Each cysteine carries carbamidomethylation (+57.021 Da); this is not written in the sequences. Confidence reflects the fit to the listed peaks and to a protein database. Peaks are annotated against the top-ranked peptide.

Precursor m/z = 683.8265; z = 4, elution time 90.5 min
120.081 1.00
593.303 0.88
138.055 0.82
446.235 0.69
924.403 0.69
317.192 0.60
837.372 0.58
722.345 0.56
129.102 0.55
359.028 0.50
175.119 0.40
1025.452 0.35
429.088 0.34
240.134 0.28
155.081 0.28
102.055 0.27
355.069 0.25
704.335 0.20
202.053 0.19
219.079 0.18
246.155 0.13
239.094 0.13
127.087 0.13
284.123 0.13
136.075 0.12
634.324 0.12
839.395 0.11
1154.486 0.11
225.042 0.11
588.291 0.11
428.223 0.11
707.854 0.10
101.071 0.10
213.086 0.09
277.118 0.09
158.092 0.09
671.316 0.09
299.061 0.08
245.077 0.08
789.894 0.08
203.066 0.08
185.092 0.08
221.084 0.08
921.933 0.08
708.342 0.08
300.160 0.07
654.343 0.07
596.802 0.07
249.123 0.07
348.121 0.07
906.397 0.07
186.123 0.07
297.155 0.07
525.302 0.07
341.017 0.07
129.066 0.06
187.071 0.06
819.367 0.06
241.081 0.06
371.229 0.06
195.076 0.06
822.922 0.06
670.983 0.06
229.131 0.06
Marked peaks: y1 +R = 175.12; y2 +A = 246.16; y3 +A = 317.19; y4 +E = 446.24; y5 +F = 593.30; y5²⁺ = 297.16; y6 +E = 722.35; y7 +D = 837.37; y8 +S = 924.40; y9 +T = 1025.45; y10 +E = 1154.49; b2 +AM(+15.99) = 219.08; b3 +E = 348.12; b10²⁺ = 588.29; b13²⁺ +KFQ = 789.89; b17³⁺ = 670.98; y1-NH3 = 158.09; y2-NH3 = 229.13; y4-H2O = 428.22; y6-H2O = 704.34; y7-H2O = 819.37; y8-H2O = 906.40; b2-CH4SO = 155.08; b3-CH4SO = 284.12; b5-CH4SO = 525.30; b6-CH4SO = 654.34; internal SD = 203.07; internal DE = 245.08; internal EF-CO = 249.12; internal EF = 277.12; internal EKL = 371.23; Q immonium = 101.07; E immonium = 102.06; F immonium = 120.08; b17³⁺ 13C = 671.32
Likeliest peptide: AM(+15.99)EKLESVRDKFQETSDEFEAAR (99%)
PTMs: oxidation on M2
Formula: C115H182N32O43S
Calculated mass: 2731.2759 Da
Precursor mass error: +0.4 ppm
Explained intensity: 64%
From protein: Structural maintenance of chromosomes protein 1A (SMC1A, Q14683)
Residues: 1027-1049
Order not fixed by the main ion series: A1-M2, K4-D10, K11-Q13

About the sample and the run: The sample derives from Homo sapiens. Recorded for this sample: material: peripheral blood mononuclear cells; treatment: untreated control; extract: nuclear proteins; method: Q Exactive LC-MS/MS. Proteolytic enzyme: trypsin. Fragmentation type: HCD.